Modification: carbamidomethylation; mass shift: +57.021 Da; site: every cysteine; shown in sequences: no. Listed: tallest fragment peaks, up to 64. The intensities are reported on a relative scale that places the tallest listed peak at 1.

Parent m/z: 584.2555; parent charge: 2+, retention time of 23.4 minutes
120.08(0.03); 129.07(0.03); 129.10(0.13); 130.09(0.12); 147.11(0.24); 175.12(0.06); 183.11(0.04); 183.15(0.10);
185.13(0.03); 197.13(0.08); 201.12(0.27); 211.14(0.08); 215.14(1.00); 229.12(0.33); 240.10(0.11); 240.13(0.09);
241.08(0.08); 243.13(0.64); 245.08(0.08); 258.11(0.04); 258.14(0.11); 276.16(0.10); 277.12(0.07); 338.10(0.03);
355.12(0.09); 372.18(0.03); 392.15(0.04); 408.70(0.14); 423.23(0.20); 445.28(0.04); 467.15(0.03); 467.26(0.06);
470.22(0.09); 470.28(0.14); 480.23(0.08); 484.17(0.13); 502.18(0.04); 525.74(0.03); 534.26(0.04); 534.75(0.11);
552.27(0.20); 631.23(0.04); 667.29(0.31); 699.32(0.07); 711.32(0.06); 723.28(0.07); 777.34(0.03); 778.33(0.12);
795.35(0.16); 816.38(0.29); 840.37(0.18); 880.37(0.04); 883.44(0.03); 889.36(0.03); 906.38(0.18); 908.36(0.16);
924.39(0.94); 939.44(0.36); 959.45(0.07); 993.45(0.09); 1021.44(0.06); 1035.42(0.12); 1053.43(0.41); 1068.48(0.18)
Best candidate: LEEQDEFEK with an M+1 precursor
Confidence: 90%
Mods: none
Cleavages seen: 8 of 8
Taxon: Homo sapiens
Precursor neutral mass: 1166.496 Da (M+1 peak)
Annotated peaks:
ion	m/z
immonium F	120.08
y1-H2O	129.10
y1-NH3	130.09
y1	147.11
a2	215.14
int EQ-H2O	240.10
b2	243.13
int DE	245.08
int EQ	258.11
y2-H2O	258.14
y2	276.16
int EF	277.12
b3	372.18
int DEF	392.15
y3	423.23
int EEQD	502.18
y4-H2O	534.26
y4	552.27
y5	667.29
y6-H2O	777.34
y6-NH3	778.33
y6	795.35
y7-H2O	906.38
y7	924.39
y8-H2O	1035.42
y8	1053.43

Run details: The biological source of the sample is Homo sapiens. The protein sample was treated with trypsin for digestion. The spectra were recorded with HCD fragmentation.